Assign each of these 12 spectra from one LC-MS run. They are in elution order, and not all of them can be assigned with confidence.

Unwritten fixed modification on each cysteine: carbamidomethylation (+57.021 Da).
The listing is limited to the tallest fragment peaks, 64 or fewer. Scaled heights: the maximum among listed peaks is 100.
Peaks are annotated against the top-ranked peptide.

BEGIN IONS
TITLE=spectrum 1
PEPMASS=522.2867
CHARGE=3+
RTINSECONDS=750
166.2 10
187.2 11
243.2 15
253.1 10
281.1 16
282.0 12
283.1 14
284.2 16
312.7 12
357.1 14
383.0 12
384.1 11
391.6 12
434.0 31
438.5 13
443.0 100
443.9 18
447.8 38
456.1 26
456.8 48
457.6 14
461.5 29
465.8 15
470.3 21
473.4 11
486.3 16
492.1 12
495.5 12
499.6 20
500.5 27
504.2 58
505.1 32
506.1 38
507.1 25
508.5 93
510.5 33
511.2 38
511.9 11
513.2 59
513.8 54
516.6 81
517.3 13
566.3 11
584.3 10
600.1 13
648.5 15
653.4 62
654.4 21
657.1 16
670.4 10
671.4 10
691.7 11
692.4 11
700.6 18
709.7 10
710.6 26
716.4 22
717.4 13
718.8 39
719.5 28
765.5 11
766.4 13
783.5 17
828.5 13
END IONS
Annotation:
mz,ion
166.2,y1+ +F
253.1,y2+ +S
566.3,y5+ +KAN
653.4,y6+ +S
766.4,y7+ +I
718.8,y13++
456.8,b8++
500.5,b9++ +S
600.1,b11++ +KA
657.1,b12++ +N
700.6,b13++ +S
516.6,parent-H2O+++
654.4,y6+ iso1
Proposed peptides:
  KQRVEASISKANSF (very high)
PTMs: none; Calculated mass: 1563.8369 Da; Error: +0.9 ppm; Backbone bonds with an ion: 7 of 13; From protein: Complement C4-A (C4A, P0C0L4); Residues: 1165-1178; Neutral mass: 1563.838 Da; Residues the ladder does not order: Q2-S7, K10-A11

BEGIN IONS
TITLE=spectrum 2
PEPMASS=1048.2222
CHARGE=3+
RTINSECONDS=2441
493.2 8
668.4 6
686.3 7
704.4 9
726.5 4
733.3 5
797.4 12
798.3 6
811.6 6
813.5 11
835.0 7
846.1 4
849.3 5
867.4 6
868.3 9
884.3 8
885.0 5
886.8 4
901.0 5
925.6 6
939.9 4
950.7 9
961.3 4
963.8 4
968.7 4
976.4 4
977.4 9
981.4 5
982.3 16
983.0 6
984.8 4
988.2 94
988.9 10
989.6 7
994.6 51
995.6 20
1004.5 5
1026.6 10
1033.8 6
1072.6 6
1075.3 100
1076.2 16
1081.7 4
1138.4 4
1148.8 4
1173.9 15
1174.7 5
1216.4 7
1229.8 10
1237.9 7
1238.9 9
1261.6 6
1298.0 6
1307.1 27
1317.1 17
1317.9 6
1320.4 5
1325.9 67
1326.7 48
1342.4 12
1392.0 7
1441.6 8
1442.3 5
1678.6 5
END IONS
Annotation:
mz,ion
493.2,y4+
994.6,y9+
733.3,y13++
1081.7,y19++
1307.1,y23++
1342.4,y24++ +A
1392.0,y25++ +V
1441.6,y26++ +V
668.4,b6+
797.4,b7+ +E
868.3,b8+ +A
981.4,b9+ +L
1075.3,b19++
1261.6,b23++
1325.9,b24++ +K
884.3,b24+++
988.2,b27+++ +PTL
849.3,y8-NH3+
977.4,y9-NH3+
1173.9,y21++ or b21-H2O++
1317.1,b24-NH3++ or b24-H2O++
798.3,b7+ iso1
995.6,y9+ iso1
Proposed peptides:
  TCVVAHEALPNRVTERTVDKSTGKPTLY (high)
PTMs: only the fixed ones; Calculated mass: 3141.6241 Da; Error: +6.6 ppm; Backbone bonds with an ion: 13 of 27; From protein: Immunoglobulin mu heavy chain (P0DOX6); Residues: 535-562; Neutral mass: 3141.645 Da; Residues the ladder does not order: T1-C2, P10-E15, R16-D19, K20-G23, P25-L27

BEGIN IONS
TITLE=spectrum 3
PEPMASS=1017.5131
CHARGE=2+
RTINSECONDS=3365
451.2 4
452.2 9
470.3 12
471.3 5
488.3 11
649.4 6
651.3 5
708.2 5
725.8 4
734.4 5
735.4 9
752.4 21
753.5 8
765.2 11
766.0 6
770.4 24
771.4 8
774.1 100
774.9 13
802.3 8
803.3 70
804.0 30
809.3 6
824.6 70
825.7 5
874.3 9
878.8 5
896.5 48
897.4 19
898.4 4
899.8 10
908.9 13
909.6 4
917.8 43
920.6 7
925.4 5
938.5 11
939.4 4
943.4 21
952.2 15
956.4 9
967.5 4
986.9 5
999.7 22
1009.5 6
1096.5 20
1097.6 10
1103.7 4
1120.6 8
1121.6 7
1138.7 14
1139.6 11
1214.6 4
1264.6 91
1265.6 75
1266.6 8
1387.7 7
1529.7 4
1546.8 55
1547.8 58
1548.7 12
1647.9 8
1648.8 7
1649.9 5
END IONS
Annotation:
mz,ion
649.4,y6+
809.3,y7+ +C
896.5,y8+ +S
1009.5,y9+ +I
1096.5,y10+ +S
1264.6,y12+ +PA
1546.8,y15+ +PGQ
774.1,y15++
1647.9,y16+ +T
824.6,y16++
917.8,y18++ +SV
488.3,b5+
770.4,b8+ +PGQ
938.5,b10+ +PA
1138.7,b12+ +SI
952.2,b19++
1529.7,y15-NH3+
470.3,b5-H2O+
752.4,b8-H2O+
920.6,b10-H2O+
1120.6,b12-H2O+
771.4,b8+ iso1
897.4,y8+ iso1
939.4,b10+ iso1
1097.6,y10+ iso1
1139.6,b12+ iso1
1265.6,y12+ iso1
1547.8,y15+ iso1
1648.8,y16+ iso1
Proposed peptides:
  SLSVTPGQPASISCKSSQSL (very high)
PTMs: only the fixed ones; Calculated mass: 2033.0099 Da; Error: +0.8 ppm; Backbone bonds with an ion: 10 of 19; Neutral mass: 2033.012 Da; Residues the ladder does not order: S1-L2, S3-V4, P6-Q8, P9-A10, K15-S19

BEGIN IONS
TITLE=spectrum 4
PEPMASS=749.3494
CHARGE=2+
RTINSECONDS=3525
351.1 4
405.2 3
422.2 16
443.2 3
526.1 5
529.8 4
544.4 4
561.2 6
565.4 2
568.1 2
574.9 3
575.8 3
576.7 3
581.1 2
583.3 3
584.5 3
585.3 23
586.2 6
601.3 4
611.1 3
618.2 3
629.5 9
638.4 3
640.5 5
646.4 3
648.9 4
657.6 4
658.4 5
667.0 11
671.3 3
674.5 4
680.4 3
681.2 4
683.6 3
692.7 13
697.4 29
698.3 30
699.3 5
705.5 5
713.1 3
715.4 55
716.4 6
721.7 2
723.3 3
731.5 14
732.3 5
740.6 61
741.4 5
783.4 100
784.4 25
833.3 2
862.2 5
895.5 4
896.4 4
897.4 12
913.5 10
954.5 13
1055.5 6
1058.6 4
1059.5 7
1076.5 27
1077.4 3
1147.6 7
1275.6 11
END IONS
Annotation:
mz,ion
351.1,y3+ +QGF
422.2,y4+ +A
585.3,y5+ +Y
783.4,y7+ +PT
897.4,y8+ +N
954.5,y9+ +G
1055.5,y10+ +T
443.2,b4+
544.4,b5+ +T
601.3,b6+ +G
715.4,b7+ +N
913.5,b9+ +PT
1076.5,b10+ +Y
1147.6,b11+ +A
1275.6,b12+ +Q
405.2,y4-NH3+
583.3,b6-H2O+
697.4,b7-H2O+
698.3,b7-NH3+
895.5,b9-H2O+
1058.6,b10-H2O+
1059.5,b10-NH3+
740.6,parent-H2O++
586.2,y5+ iso1
699.3,b7-NH3+ iso1
716.4,b7+ iso1
784.4,y7+ iso1
1077.4,b10+ iso1
Proposed peptides:
  INTNTGNPTYAQGF (very high)
PTMs: none; Calculated mass: 1496.6896 Da; Error: -3.6 ppm; Backbone bonds with an ion: 8 of 13; From protein: Immunoglobulin heavy variable 7-4-1 (IGHV7-4-1, A0A0J9YVY3); Residues: 70-83; Neutral mass: 1496.684 Da; Residues the ladder does not order: I1-N4, P8-T9, G13-F14

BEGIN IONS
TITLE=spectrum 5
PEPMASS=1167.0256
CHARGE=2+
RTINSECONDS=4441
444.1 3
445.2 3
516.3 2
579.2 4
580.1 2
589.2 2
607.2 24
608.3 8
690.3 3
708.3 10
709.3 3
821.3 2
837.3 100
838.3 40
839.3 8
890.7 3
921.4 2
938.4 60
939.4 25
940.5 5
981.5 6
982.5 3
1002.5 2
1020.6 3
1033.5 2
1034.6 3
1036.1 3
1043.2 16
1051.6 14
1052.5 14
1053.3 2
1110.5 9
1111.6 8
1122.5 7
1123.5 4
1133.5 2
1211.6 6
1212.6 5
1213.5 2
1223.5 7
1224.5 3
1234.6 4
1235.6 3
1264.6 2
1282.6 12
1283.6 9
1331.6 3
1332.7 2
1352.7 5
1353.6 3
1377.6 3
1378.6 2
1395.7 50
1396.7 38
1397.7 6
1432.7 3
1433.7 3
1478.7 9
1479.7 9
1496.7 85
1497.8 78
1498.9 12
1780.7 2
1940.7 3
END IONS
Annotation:
mz,ion
837.3,y7+
938.4,y8+ +T
1051.6,y9+ +L
1122.5,y10+ +A
1223.5,y11+ +T
1352.7,y12+ +E
1036.1,y19++
981.5,b9+
1110.5,b10+ +E
1211.6,b11+ +T
1282.6,b12+ +A
1395.7,b13+ +L
1496.7,b14+ +T
1052.5,b19++
921.4,y8-NH3+
1033.5,y9-H2O+
1433.7,y13-H2O+
589.2,b6-H2O+
1264.6,b12-H2O+
1377.6,b13-H2O+
1478.7,b14-H2O+
1479.7,b14-NH3+
579.2,a6+
607.2,b6+ or y5-H2O+
838.3,y7+ iso1
939.4,y8+ iso1
982.5,b9+ iso1
1111.6,b10+ iso1
1123.5,y10+ iso1
1212.6,b11+ iso1
1224.5,y11+ iso1
1283.6,b12+ iso1
1353.6,y12+ iso1
1396.7,b13+ iso1
1497.8,b14+ iso1
Proposed peptides:
  VYGGETKM[Oxidation]VETALTPDACYPD (high)
PTMs: oxidation on M8; Calculated mass: 2332.0239 Da; Error: +5.5 ppm; Backbone bonds with an ion: 8 of 20; From protein: Immunoglobulin J chain (JCHAIN, P01591); Residues: 139-159; Neutral mass: 2332.037 Da; Residues the ladder does not order: V1-Y2, G3-V9, P15-Y19, P20-D21

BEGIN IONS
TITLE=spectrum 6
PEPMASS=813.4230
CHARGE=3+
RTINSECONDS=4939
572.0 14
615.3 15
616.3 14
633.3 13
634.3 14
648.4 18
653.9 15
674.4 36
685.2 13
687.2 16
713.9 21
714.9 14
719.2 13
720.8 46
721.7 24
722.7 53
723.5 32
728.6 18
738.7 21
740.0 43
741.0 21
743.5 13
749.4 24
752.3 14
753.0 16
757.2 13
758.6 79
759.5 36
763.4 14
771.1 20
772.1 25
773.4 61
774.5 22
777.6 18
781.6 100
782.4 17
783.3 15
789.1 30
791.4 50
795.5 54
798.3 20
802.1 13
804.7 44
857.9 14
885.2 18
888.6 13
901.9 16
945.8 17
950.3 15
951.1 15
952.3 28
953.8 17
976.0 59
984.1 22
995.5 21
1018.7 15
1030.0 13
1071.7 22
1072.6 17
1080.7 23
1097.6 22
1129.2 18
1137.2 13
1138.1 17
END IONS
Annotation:
mz,ion
995.5,y8+
773.4,b7+
572.0,b11++
722.7,b14++ +GED
772.1,b15++ +V
950.3,b18++ +RVT
1030.0,b19++ +C
1080.7,b20++ +T
720.8,b20+++
1137.2,b21++ +L
758.6,b21+++
774.5,b7+ iso1
Proposed peptides:
  CKGSVIQKALGGEDVRVTCTLF (very high)
PTMs: only the fixed ones; Calculated mass: 2437.2458 Da; Error: +0.6 ppm; Backbone bonds with an ion: 8 of 21; From protein: Alpha-2-HS-glycoprotein (AHSG, P12763); Residues: 230-251; Neutral mass: 2437.247 Da; Residues the ladder does not order: C1-Q7, K8-G11, G12-D14, R16-T18

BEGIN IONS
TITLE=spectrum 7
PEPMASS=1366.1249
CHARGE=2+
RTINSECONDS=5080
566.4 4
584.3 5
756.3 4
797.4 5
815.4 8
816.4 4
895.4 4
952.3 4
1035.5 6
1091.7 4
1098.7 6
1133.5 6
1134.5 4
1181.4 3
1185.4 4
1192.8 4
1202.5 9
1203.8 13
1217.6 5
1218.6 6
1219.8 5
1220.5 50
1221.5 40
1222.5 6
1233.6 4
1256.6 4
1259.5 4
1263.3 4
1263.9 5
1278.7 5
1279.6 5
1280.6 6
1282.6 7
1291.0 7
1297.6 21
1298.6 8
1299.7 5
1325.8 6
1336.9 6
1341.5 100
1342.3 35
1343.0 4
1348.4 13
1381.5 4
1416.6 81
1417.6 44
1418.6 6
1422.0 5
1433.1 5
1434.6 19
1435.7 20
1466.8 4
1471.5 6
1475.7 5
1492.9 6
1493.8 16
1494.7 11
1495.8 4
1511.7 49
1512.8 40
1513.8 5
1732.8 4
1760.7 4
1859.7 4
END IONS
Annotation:
mz,ion
1133.5,y11+
1220.5,y12+ +S
1434.6,y14+ +TI
584.3,b6+
1297.6,b14+
1511.7,b16+ +TI
1202.5,y12-H2O+
566.4,b6-H2O+
895.4,b10-NH3+
1280.6,b14-NH3+
1493.8,b16-H2O+
1134.5,y11+ iso1
1221.5,y12+ iso1
1298.6,b14+ iso1
1435.7,y14+ iso1
1512.8,b16+ iso1
Proposed peptides:
  TQPASVSGSPGQSITISCTGTSSDVGSY (low)
Neutral mass: 2730.235 Da

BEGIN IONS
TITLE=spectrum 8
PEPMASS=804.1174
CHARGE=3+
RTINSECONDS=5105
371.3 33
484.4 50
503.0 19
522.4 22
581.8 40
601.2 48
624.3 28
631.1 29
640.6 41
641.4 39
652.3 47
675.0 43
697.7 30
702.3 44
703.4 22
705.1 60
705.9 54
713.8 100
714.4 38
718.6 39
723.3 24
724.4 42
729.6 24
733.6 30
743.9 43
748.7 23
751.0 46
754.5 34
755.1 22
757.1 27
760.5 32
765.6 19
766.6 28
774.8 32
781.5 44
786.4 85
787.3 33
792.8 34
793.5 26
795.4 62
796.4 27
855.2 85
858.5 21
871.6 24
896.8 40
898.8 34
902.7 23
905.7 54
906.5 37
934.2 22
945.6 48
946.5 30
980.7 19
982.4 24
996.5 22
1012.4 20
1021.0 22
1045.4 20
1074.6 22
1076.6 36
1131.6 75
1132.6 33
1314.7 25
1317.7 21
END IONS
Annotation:
mz,ion
601.2,y6+
702.3,y7+ +T
858.5,y8+ +R
945.6,y9+ +S
1131.6,y11+ +SV
1317.7,y13+ +SV
1021.0,y20++
371.3,b3+ +RVD
484.4,b4+ +L
652.3,b6+ +PA
781.5,b7+ +E
640.6,b12++
733.6,b14++ +SV
855.2,b16++ +SR
905.7,b17++ +T
760.5,b22+++
1074.6,b21-H2O++
703.4,y7+ iso1
946.5,y9+ iso1
1132.6,y11+ iso1
Proposed peptides:
  RVDLPAEKLASVSVSRTPDGSLL (very high)
PTMs: none; Calculated mass: 2409.3227 Da; Error: +3.2 ppm; Backbone bonds with an ion: 11 of 22; From protein: IgGFc-binding protein (FCGBP, Q9Y6R7); Residues: 5317-5339; Neutral mass: 2409.330 Da; Residues the ladder does not order: R1-D3, P5-A6, K8-A10, S11-V12, S13-V14, P18-L22

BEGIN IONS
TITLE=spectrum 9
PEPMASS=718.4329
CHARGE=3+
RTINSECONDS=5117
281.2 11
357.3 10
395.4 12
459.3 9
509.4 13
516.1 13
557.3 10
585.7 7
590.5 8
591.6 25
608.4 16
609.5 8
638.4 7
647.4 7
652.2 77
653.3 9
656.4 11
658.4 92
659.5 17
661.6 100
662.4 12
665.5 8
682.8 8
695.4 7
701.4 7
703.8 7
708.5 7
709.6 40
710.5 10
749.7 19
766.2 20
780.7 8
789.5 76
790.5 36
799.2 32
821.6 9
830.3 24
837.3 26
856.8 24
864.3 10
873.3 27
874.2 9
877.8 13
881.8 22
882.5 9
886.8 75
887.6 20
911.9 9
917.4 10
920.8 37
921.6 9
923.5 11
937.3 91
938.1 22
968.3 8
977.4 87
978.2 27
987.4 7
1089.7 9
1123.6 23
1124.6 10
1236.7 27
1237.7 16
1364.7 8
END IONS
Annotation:
mz,ion
281.2,y2+ +VY
789.5,y7+
395.4,y7++
917.4,y8+ +K
459.3,y8++
516.1,y9++ +L
701.4,y12++ +VRD
749.7,y13++ +P
799.2,y14++ +V
856.8,y15++ +D
920.8,y16++ +Q
977.4,y17++ +L
557.3,b5+
656.4,b6+ +V
1123.6,b10+
1236.7,b11+ +L
1364.7,b12+ +K
682.8,b12++
873.3,b16++
937.3,b17++ +K
658.4,b18+++ +V
638.4,b6-H2O+
790.5,y7+ iso1
1124.6,b10+ iso1
1237.7,b11+ iso1
Proposed peptides:
  TVLQDVPVRDLKPAIVKVY (high)
PTMs: none; Calculated mass: 2152.2620 Da; Error: +6.9 ppm; Backbone bonds with an ion: 12 of 18; From protein: Alpha-2-macroglobulin (A2M, P01023); Residues: 1432-1450; Neutral mass: 2152.277 Da; Residues the ladder does not order: T1-V2, V8-D10, P13-V16

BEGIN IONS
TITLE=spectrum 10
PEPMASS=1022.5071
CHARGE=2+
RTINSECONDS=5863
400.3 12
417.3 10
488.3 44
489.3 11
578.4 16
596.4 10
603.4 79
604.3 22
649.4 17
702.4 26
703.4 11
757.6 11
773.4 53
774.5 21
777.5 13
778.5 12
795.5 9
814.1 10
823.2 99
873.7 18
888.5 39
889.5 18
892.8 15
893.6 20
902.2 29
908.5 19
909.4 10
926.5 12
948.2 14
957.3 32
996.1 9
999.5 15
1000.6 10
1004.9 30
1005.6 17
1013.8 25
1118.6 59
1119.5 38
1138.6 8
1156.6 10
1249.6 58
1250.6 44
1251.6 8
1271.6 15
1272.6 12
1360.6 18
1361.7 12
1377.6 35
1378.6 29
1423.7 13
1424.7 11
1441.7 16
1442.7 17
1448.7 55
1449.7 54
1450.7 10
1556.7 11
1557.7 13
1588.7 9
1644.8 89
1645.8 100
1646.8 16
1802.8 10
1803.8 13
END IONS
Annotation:
mz,ion
417.3,y3+ +ERL
488.3,y4+ +A
603.4,y5+ +D
702.4,y6+ +V
773.4,y7+ +A
888.5,y8+ +D
1118.6,y10+ +TE
1249.6,y11+ +M
1377.6,y12+ +Q
1448.7,y13+ +A
1644.8,y15+ +PV
823.2,y15++
873.7,y16++ +T
1802.8,y17+ +G
902.2,y17++
400.3,b4+
596.4,b6+ +PV
795.5,b8+ +AQ
926.5,b9+ +M
1156.6,b11+ +TE
1271.6,b12+ +D
1441.7,b14+ +AV
1556.7,b15+ +D
999.5,y9-H2O+
1360.6,y12-NH3+
578.4,b6-H2O+
649.4,b7-H2O+
777.5,b8-H2O+
908.5,b9-H2O+
1138.6,b11-H2O+
1423.7,b14-H2O+
957.3,b18++ or y18-H2O++
1013.8,parent-H2O++
489.3,y4+ iso1
604.3,y5+ iso1
703.4,y6+ iso1
774.5,y7+ iso1
889.5,y8+ iso1
909.4,b9-H2O+ iso1
1000.6,y9-H2O+ iso1
1119.5,y10+ iso1
1250.6,y11+ iso1
1272.6,b12+ iso1
1361.7,y12-NH3+ iso1
1378.6,y12+ iso1
1442.7,b14+ iso1
1449.7,y13+ iso1
1645.8,y15+ iso1
1803.8,y17+ iso1
Proposed peptides:
  LQGTPVAQMTEDAVDAERL (very high)
PTMs: none; Calculated mass: 2042.9943 Da; Error: +2.6 ppm; Backbone bonds with an ion: 13 of 18; From protein: Complement C3 (C3, P01024); Residues: 982-1000; Neutral mass: 2043.000 Da; Residues the ladder does not order: L1-Q2, P5-V6, T10-E11, E17-L19

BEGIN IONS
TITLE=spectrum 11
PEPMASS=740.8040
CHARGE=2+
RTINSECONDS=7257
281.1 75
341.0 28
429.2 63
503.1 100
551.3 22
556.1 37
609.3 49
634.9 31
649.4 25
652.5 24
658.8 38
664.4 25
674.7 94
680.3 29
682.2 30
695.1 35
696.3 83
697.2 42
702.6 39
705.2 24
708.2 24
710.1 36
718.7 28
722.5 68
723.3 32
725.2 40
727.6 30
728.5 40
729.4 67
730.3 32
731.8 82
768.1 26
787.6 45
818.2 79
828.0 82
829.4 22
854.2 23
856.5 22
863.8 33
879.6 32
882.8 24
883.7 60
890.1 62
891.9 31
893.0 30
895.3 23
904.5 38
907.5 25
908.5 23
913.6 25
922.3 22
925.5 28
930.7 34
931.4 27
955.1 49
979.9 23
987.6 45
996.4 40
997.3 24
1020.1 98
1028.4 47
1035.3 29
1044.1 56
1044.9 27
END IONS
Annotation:
mz,ion
556.1,y5+
728.5,y7+ +GD
1028.4,y11+
682.2,b7+
925.5,b10+ +AGD
996.4,b11+ +A
664.4,b7-H2O+
907.5,b10-H2O+
731.8,parent-H2O++
997.3,b11+ iso1
Proposed peptides:
  AYFAGGDAGDAFDGF (high)
PTMs: none; Calculated mass: 1479.5943 Da; Error: -0.6 ppm; Backbone bonds with an ion: 5 of 14; From protein: Fibrinogen gamma chain (FGG, P02679); Residues: 305-319; Neutral mass: 1479.593 Da; Residues the ladder does not order: A1-A4, G5-D7, G9-D10, F12-F15

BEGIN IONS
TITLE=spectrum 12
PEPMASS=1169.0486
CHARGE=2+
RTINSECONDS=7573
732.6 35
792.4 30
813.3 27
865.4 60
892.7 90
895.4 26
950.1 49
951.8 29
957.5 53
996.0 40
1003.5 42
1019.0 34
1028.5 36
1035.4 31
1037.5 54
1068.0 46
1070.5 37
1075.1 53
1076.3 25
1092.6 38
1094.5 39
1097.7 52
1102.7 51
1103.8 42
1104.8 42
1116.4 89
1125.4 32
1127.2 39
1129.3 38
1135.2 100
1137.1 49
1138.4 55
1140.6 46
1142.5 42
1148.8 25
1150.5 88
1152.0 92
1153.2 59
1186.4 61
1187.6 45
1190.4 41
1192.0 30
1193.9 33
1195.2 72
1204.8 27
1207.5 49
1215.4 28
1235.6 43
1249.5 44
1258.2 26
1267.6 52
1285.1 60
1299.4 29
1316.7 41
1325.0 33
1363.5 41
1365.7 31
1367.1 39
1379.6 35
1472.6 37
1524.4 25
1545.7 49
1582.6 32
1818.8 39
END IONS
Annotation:
mz,ion
957.5,y9+
1070.5,y10+ +I
1316.7,y12+ +DM
1545.7,y15+ +GTA
792.4,b7+
1267.6,b12+
1818.8,b17+
1299.4,y12-NH3+
1003.5,b10-H2O+
Proposed peptides:
  SYAEVELGTADMIHTAEATTNL (high)
PTMs: none; Calculated mass: 2336.0842 Da; Error: -0.7 ppm; Backbone bonds with an ion: 5 of 21; From protein: IgGFc-binding protein (FCGBP, Q9Y6R7); Residues: 392-413; Neutral mass: 2336.083 Da; Residues the ladder does not order: S1-L7, G8-A10, D11-M12, H14-E17, A18-L22

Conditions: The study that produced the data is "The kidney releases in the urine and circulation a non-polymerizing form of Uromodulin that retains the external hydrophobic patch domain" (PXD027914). In terms of species, the sample is from Homo sapiens. Conditions of this sample: method: Orbitrap Fusion Lumos, chymotrypsin digest, CID. Proteins were digested with chymotrypsin. For these spectra the fragmentation method was CID. Expect fragment mass errors of up to 0.5 m/z.